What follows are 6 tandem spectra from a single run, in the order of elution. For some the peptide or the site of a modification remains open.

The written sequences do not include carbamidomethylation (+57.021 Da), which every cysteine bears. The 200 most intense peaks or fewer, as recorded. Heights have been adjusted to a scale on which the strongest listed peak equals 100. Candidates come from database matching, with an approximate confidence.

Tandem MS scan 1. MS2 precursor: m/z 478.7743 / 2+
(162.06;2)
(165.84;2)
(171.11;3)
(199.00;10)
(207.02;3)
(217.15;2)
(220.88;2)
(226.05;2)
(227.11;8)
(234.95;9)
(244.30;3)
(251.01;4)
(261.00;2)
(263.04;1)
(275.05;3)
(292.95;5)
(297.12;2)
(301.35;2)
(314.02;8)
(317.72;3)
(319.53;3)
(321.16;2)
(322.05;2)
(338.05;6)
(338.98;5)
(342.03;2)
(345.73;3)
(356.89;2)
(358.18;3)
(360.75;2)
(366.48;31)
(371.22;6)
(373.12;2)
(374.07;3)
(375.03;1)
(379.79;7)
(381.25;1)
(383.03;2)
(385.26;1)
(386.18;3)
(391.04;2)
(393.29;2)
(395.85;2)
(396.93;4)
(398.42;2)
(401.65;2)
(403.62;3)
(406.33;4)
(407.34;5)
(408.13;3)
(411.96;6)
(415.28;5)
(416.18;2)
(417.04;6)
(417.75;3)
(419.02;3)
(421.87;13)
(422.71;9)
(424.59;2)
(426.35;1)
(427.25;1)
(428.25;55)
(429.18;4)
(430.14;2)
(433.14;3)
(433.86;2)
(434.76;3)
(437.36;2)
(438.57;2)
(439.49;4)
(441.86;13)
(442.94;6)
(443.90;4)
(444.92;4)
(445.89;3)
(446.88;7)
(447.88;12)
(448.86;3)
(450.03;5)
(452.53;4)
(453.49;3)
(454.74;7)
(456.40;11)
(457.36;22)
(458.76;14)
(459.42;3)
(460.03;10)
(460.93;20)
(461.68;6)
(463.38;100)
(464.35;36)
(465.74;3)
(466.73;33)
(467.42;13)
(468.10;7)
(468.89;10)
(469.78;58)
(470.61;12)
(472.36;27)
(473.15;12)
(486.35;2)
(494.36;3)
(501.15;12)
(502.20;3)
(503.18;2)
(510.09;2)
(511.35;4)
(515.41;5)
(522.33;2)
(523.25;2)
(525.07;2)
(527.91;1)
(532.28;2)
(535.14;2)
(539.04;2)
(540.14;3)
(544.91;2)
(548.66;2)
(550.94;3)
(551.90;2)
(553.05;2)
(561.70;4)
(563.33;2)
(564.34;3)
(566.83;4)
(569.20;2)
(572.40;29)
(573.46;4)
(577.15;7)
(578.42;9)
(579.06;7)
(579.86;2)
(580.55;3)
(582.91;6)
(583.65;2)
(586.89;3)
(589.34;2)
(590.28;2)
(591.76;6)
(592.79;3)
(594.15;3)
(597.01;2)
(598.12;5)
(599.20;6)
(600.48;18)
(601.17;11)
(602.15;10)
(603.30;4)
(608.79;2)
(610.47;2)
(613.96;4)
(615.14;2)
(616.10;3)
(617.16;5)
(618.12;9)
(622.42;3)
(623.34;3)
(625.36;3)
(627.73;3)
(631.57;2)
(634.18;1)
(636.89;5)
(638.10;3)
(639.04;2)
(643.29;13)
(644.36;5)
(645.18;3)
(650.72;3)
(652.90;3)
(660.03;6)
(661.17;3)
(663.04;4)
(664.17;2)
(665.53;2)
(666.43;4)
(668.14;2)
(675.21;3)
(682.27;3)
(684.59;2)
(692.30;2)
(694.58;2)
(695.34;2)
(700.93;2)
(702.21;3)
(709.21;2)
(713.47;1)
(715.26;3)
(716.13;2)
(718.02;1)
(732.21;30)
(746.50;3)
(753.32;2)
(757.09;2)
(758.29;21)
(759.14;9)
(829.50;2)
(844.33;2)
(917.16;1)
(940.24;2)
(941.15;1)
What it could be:
1) TPN[Deamidated]GIVVAGK: 0.95
PTMs: deamidation on N3
Precursor error: +0.2 ppm
Bonds covered: 5 of 9
Fragment assignments: y3 = 275.05 | y4 = 374.07 | y7 = 643.29 | y8 = 758.29 | y9++ = 428.25 | b2 = 199.00 | b3 = 314.02 | b7 = 682.27 | parent-H2O++ = 469.78 | y7 isotope = 644.36 | y8 isotope = 759.14

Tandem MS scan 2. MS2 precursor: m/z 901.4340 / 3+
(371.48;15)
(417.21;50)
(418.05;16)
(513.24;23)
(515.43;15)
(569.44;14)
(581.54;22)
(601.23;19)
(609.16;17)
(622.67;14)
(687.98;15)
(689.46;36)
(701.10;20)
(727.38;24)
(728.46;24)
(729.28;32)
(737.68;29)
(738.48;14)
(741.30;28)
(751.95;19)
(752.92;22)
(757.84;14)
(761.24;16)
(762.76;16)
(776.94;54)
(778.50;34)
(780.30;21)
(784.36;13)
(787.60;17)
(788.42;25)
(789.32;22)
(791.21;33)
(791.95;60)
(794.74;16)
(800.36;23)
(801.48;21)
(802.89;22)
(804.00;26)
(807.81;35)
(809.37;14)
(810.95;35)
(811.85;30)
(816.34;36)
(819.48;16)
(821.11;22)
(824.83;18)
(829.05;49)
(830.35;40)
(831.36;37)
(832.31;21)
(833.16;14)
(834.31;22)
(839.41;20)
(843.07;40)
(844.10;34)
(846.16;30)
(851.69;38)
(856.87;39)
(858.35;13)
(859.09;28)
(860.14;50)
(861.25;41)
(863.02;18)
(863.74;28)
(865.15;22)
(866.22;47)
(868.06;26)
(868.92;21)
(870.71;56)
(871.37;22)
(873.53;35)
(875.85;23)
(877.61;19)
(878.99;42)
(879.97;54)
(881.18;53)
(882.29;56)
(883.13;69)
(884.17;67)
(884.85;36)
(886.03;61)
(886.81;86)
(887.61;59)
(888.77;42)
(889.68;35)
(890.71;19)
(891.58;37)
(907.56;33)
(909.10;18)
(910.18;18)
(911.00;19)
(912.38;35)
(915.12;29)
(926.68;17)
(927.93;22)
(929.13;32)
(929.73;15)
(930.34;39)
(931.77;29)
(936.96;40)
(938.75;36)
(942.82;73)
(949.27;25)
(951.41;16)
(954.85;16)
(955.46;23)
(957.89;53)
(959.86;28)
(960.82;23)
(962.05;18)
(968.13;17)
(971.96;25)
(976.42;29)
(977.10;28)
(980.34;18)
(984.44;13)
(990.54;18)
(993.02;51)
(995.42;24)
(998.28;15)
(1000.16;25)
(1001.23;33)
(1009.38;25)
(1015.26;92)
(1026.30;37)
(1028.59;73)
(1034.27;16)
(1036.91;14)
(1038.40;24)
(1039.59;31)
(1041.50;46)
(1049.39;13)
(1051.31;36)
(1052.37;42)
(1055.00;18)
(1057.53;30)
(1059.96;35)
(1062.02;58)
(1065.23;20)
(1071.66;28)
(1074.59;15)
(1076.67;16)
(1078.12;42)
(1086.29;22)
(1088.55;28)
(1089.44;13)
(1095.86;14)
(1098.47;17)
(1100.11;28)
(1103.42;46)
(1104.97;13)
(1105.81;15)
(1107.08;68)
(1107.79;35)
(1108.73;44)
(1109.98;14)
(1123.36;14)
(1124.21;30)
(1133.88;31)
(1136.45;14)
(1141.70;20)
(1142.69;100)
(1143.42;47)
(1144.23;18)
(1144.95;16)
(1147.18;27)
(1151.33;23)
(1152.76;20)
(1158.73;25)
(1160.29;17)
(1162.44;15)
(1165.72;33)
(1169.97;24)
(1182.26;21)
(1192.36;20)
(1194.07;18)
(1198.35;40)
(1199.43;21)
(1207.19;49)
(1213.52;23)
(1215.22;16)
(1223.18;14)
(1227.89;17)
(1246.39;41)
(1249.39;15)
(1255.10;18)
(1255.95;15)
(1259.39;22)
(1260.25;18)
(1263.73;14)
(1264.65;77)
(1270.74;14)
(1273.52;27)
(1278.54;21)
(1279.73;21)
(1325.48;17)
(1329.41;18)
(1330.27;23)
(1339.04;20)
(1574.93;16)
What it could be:
1) YSSQLAQM[Oxidation]QCMITNVEAQLAEIR picked at isotope +2: 0.45
2) YSSQLAQMQCM[Oxidation]ITNVEAQLAEIR picked at isotope +2: 0.20
Fragment assignments (top candidate): y3 = 417.21 | y5 = 601.23 | y7 = 800.36 | y9 = 1028.59 | y17++ = 1026.30 | y20++ = 1182.26 | b7 = 778.50 | b10 = 1213.52 | b15++ = 886.81 | b19++ = 1107.08 | b21++ = 1207.19 | b22++ = 1263.73 | b12++ or y6 = 729.28 | y10 or b20++ = 1142.69 | y3 isotope = 418.05

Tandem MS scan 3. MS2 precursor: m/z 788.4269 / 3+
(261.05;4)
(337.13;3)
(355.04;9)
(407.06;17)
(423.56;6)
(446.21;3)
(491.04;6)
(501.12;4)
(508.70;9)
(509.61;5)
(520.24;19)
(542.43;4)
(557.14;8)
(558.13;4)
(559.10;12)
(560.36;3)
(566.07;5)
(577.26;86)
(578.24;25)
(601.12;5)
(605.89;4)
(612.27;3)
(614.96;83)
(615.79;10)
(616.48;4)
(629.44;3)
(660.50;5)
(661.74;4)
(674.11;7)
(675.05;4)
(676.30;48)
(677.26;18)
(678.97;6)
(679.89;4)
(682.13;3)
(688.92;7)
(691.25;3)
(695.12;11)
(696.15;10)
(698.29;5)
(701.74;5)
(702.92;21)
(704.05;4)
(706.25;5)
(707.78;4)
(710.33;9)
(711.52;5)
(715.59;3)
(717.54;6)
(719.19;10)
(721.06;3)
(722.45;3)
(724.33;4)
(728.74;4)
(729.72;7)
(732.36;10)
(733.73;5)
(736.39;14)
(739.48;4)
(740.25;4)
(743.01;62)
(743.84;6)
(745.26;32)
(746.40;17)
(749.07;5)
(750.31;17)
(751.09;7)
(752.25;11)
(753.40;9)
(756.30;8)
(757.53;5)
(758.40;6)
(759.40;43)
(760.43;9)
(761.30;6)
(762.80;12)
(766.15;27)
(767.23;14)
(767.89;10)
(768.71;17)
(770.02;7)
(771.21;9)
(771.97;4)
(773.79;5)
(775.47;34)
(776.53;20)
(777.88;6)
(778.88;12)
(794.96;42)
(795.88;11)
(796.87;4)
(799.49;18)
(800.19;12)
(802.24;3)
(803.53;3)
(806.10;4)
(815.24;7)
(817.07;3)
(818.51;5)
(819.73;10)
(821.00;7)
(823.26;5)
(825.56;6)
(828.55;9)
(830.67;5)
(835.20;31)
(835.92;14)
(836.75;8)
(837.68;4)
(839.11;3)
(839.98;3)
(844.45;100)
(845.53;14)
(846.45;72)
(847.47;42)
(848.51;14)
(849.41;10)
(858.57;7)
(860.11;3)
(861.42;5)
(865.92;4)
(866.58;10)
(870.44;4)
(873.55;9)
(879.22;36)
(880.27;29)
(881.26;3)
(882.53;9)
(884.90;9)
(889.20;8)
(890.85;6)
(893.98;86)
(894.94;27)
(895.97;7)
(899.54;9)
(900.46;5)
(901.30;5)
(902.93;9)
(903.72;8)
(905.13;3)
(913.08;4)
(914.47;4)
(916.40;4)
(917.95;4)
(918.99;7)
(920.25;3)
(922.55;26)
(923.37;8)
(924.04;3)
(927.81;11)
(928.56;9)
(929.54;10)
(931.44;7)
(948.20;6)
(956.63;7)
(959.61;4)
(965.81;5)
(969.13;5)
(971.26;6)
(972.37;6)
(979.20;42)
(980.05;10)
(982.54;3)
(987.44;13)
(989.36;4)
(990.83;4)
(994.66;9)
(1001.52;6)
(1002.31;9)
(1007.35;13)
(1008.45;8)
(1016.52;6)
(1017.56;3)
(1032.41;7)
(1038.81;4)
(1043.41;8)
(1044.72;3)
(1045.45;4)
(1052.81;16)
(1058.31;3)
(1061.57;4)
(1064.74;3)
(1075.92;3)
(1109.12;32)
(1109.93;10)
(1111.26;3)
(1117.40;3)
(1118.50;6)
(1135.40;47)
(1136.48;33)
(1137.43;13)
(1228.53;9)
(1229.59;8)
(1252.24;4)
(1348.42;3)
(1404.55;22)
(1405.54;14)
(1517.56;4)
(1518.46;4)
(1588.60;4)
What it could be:
1) YN[Ammonia-loss]TFGEALKQPDGIAVVGIFLK: 0.65
Fragment assignments: y3 = 407.06 | y4 = 520.24 | y5 = 577.26 | y6 = 676.30 | y7 = 775.47 | y8 = 846.45 | y9 = 959.61 | y10 = 1016.52 | y10++ = 508.70 | y12 = 1228.53 | y12++ = 614.96 | y14++ = 743.01 | y15++ = 799.49 | y16++ = 835.20 | y17++ = 899.54 | y18++ = 927.81 | b2 = 261.05 | b5 = 566.07 | b6 = 695.12 | b7 = 766.15 | b8 = 879.22 | b9 = 1007.35 | b10 = 1135.40 | b13 = 1404.55 | b13++ = 702.92 | b14 = 1517.56 | b14++ = 759.40 | b15 = 1588.60 | b15++ = 794.96 | b16++ = 844.45 | b17++ = 893.98 | b18++ = 922.55 | b19++ = 979.20 | b21++ = 1109.12 | b4-H2O = 491.04 | b9-H2O = 989.36 | b10-H2O = 1117.40 | b14-H2O++ = 750.31 | b17-H2O++ = 884.90 | y5 isotope = 578.24 | y6 isotope = 677.26 | b7 isotope = 767.23 | y7 isotope = 776.53 | y8 isotope = 847.47 | b9 isotope = 1008.45 | y10 isotope = 1017.56 | b10 isotope = 1136.48 | y12 isotope = 1229.59 | b13 isotope = 1405.54 | b14 isotope = 1518.46

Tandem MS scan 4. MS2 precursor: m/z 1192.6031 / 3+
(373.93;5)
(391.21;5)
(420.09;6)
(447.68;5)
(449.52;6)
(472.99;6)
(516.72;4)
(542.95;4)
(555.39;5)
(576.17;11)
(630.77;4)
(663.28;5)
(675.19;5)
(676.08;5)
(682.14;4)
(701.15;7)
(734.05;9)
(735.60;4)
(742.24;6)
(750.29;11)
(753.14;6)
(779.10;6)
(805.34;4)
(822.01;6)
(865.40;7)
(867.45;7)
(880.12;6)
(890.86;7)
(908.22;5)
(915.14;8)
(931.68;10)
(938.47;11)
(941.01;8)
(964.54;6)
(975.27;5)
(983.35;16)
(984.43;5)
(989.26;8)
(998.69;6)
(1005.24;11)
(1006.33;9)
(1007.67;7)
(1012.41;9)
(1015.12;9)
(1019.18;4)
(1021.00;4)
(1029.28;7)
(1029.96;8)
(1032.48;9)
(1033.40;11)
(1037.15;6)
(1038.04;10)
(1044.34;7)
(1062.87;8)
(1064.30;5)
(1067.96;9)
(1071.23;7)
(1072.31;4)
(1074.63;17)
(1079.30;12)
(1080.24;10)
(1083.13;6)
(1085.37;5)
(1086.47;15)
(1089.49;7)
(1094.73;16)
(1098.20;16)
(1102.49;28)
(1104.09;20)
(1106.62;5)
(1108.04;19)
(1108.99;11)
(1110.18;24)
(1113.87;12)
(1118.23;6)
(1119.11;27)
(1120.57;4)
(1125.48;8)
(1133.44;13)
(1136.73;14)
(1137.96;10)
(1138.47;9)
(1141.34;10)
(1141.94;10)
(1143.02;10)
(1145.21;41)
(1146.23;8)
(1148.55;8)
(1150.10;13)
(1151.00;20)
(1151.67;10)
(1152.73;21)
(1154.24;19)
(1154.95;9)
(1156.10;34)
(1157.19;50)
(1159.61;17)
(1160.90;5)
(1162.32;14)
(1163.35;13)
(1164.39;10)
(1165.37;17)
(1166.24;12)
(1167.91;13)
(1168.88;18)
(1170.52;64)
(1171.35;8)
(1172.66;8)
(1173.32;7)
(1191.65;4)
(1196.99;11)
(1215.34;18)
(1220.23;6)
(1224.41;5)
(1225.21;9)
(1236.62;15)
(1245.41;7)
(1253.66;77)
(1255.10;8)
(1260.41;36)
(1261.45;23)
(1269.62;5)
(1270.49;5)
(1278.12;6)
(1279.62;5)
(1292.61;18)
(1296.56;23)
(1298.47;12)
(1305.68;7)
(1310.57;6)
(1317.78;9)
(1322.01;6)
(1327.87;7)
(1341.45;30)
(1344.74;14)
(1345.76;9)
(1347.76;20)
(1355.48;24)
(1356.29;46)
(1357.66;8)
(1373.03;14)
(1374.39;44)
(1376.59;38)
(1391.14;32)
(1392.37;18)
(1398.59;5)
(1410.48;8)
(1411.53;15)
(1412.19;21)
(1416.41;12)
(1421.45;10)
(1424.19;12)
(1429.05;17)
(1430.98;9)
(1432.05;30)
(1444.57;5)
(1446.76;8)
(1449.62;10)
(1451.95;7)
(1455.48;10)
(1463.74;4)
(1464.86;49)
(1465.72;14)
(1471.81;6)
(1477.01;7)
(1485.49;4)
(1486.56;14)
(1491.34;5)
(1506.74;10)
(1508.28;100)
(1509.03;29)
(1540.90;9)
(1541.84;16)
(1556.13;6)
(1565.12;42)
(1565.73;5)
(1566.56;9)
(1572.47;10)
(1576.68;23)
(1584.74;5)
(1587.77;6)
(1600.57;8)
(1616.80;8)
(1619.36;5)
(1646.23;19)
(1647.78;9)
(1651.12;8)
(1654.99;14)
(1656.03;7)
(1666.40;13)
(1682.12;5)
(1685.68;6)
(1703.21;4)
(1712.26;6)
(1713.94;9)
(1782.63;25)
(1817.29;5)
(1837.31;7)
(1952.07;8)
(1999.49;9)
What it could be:
1) IGLYLSFADGVLAFYDASNPDVLTPIFSFHER picked at isotope +1: 0.90
PTMs: none
Bonds covered: 13 of 31
Fragment assignments: y5 = 675.19 | y8 = 1032.48 | y9 = 1133.44 | y21++ = 1220.23 | y22++ = 1269.62 | y23++ = 1298.47 | y25++ = 1391.14 | y26++ = 1464.86 | y27++ = 1508.28 | y28++ = 1565.12 | y29++ = 1646.23 | y29+++ = 1098.20 | b8 = 865.40 | b11 = 1136.73 | b22++ = 1165.37 | b22-H2O++ = 1156.10

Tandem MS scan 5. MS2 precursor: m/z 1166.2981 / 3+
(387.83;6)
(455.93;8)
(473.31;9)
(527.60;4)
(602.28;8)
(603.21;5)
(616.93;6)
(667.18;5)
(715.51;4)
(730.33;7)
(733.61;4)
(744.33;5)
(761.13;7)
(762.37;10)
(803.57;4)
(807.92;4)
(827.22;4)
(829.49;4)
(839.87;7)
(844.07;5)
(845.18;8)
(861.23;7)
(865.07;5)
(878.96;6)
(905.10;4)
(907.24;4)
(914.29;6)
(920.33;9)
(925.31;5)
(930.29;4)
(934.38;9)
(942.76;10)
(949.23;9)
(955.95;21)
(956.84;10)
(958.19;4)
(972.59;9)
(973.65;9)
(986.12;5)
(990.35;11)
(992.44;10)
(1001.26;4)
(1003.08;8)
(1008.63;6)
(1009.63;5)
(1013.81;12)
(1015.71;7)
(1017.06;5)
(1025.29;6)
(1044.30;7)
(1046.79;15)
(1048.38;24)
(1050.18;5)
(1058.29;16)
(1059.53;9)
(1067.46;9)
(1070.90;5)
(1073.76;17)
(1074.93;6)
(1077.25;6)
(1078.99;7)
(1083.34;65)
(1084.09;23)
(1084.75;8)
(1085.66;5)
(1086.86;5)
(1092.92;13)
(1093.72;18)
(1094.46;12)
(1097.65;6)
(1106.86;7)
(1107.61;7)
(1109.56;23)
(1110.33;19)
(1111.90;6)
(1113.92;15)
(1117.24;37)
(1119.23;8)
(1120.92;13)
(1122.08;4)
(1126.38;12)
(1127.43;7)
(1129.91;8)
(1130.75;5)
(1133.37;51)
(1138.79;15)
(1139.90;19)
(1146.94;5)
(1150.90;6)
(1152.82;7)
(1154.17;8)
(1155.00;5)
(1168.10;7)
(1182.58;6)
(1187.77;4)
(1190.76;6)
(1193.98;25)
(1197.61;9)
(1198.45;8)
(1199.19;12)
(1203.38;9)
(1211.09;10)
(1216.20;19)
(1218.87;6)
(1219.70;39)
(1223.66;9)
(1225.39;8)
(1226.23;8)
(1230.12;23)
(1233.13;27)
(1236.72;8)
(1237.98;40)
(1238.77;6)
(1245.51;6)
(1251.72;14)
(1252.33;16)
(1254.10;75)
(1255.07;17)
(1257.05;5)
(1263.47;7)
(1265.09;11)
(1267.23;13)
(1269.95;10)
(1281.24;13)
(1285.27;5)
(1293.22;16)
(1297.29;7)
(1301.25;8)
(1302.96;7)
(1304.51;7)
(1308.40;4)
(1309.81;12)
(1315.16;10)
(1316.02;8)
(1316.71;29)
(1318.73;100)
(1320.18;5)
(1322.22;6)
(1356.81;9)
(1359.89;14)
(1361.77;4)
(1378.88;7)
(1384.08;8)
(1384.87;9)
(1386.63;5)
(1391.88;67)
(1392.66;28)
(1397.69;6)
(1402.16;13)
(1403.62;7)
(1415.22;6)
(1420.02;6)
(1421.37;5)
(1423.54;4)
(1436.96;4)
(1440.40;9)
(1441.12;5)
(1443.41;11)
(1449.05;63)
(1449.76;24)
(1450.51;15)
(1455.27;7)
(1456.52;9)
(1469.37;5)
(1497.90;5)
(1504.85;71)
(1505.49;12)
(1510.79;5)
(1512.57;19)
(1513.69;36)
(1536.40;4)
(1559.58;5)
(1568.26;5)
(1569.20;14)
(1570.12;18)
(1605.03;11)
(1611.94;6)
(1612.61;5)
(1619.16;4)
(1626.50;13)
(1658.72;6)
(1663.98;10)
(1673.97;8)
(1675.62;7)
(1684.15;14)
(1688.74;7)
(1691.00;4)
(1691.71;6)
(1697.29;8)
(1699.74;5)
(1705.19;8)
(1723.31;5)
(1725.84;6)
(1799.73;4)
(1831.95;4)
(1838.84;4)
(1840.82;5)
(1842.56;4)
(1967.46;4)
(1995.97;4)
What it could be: no peptide assigned

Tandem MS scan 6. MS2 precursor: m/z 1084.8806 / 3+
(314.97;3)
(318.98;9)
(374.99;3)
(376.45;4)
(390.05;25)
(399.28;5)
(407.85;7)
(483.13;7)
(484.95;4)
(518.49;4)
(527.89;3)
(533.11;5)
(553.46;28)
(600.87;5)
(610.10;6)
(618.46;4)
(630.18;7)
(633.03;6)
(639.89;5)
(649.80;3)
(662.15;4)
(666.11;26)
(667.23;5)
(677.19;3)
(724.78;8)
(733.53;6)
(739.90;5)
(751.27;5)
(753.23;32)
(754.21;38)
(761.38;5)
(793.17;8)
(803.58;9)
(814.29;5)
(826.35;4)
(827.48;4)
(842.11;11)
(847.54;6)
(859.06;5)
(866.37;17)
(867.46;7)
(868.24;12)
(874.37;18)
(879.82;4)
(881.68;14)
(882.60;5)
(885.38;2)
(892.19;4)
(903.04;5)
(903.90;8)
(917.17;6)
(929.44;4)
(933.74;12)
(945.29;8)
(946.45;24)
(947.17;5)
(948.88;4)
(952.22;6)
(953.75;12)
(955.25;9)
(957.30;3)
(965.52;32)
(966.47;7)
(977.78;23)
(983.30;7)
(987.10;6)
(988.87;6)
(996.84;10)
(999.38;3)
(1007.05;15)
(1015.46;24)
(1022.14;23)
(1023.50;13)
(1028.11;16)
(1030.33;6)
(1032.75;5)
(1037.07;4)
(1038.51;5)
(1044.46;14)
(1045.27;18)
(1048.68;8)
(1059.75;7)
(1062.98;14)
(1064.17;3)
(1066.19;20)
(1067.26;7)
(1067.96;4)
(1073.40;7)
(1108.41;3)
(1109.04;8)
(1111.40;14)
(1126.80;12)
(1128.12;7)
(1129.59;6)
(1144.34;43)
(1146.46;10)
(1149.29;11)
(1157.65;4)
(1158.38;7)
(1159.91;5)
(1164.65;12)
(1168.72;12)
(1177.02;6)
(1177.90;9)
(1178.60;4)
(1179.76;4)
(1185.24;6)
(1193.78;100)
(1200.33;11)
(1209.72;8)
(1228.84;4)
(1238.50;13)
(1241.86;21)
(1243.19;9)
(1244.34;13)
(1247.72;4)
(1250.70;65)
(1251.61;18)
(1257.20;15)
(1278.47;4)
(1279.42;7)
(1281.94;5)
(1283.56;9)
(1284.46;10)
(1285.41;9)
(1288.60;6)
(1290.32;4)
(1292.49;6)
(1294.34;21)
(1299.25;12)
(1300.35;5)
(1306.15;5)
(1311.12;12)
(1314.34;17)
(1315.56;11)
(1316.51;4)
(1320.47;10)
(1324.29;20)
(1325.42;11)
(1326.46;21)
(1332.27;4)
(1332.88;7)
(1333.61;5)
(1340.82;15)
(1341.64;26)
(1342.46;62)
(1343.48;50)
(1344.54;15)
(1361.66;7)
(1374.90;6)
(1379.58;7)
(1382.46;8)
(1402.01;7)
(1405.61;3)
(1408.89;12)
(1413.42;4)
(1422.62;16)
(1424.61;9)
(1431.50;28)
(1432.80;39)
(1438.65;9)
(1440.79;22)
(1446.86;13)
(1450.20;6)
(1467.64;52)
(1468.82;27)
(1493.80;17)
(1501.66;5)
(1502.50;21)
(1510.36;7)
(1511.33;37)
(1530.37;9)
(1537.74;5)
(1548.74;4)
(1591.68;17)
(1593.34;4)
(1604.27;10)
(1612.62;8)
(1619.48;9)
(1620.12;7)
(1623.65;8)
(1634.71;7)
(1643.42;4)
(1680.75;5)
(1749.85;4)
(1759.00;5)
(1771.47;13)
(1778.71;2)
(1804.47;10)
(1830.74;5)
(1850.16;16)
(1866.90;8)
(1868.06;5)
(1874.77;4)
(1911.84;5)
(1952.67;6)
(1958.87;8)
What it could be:
1) MTQIMFETFNVPAMYVAIQAVLSLYASGR picked at isotope +1: 0.40
2) MTQIMFETFN[Deamidated]VPAMYVAIQAVLSLYASGR: 0.35
3) MTQ[Deamidated]IMFETFNVPAMYVAIQAVLSLYASGR: 0.10
Fragment assignments (top candidate): y3 = 318.98 | y4 = 390.05 | y6 = 666.11 | y7 = 753.23 | y8 = 866.37 | y9 = 965.52 | y11 = 1164.65 | y18++ = 955.25 | y23++ = 1250.70 | y24++ = 1324.29 | b11 = 1342.46 | b18++ = 1044.46 | b20++ = 1144.34 | b21++ = 1193.78 | b25++ = 1431.50 | b26++ = 1467.64 | y11-H2O = 1146.46 | b9-H2O = 1111.40 | b14-H2O = 1623.65 | b23-H2O++ = 1284.46 | b25-H2O++ or b12-NH3 = 1422.62 | y6 isotope = 667.23 | y8 isotope = 867.46 | y9 isotope = 966.47 | b11 isotope = 1343.48

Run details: The proteins underwent trypsin digestion. Acquired with CID fragmentation. The fragment scans are low resolution (about ±0.5 m/z).